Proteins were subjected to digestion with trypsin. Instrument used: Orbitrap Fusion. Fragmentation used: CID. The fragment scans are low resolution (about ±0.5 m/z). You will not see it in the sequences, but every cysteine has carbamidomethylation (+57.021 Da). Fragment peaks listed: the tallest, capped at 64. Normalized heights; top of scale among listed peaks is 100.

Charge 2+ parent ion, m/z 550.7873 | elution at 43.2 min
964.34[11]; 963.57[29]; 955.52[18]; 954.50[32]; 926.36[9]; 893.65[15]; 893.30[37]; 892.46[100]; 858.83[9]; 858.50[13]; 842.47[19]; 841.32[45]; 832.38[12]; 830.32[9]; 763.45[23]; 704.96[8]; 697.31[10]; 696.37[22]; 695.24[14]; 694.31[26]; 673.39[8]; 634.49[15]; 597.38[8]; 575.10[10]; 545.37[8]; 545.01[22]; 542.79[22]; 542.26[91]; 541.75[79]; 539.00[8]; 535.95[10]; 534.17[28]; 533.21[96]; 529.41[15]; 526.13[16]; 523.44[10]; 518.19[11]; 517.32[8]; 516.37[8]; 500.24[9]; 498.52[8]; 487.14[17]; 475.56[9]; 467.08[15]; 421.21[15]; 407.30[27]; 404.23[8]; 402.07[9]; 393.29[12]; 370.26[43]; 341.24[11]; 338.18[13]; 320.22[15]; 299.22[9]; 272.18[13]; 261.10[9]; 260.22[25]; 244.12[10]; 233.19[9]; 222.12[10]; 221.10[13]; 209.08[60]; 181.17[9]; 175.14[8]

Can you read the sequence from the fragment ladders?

Precursor m/z = 550.7873, charge = 2+, neutral mass = 1099.560 Da.

The y series is read from the C-terminus and starts from water plus a proton (19.018):
y2 260.22: +241.20 = a mass that would fit K/Q + L/I
y3 407.30: +147.08 = F
y5 634.49: +227.19 = a mass that would fit A + R, or K/Q + V, or L/I + N
y6 763.45: +128.96 = E
y7 892.46: +129.01 = E
y8 963.57: +71.11 = A
From the last y ion to the whole peptide (MH+): 137.00 = H

Take a proton (1.007) as the start and read the b series from the N-terminus:
b2 209.08: +208.07 = a mass that would fit A + H
b3 338.18: +129.10 = E
b(n) 694.31: +356.13 = a gap, not read here
b(n) 841.32: +147.01 = F
b(n) 954.50: +113.18 = L/I
Subtracting water and the last b ion from MH+: 128.06 = K/Q

Reading, N- to C-terminus: HAEE(227.19 Da)FL(K/Q) (unresolved stretches are given as masses). Leu and Ile weigh the same, so both are written L.

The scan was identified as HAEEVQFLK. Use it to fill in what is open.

VQ weighs 227.127, for the gap of 227.19.
Peptide mass: 1099.566 Da (calculated).

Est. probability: 99%
Interpreted peaks: {"y2+": 260.22, "y3+": 407.30, "y5+": 634.49, "y6+": 763.45, "y7+": 892.46, "y8+": 963.57, "b2+": 209.08, "b3+": 338.18, "b6+": 694.31, "b7+": 841.32, "b8+": 954.50, "y4-H2O+": 517.32, "b3-H2O+": 320.22, "a2+": 181.17, "precursor-H2O++": 542.26, "b6+ isotope": 695.24, "b7+ isotope": 842.47, "y7+ isotope": 893.30, "b8+ isotope": 955.52}